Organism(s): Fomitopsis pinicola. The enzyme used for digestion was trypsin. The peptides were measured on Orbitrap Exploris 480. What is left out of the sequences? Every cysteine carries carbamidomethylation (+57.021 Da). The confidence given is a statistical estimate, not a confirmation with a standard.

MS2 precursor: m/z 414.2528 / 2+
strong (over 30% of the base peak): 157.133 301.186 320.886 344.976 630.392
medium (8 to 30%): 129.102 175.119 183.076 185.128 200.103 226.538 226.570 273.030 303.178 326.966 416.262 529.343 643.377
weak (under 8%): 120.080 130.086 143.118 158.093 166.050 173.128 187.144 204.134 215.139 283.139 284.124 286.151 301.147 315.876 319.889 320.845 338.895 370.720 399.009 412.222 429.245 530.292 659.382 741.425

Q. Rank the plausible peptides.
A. ALITQPGK
Probability correct: 99%

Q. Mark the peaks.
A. 129.10 y1-18; 130.09 y1-17; 157.13 a2; 185.13 b2; 204.13 y2; 283.14 int(QPG); 301.19 y3; 412.22 y4-17; 429.25 y4; 530.29 y5; 643.38 y6

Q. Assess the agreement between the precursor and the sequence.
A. The error is -0.2 ppm, given a calculated m/z of 414.2529.

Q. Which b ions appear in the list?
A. b2.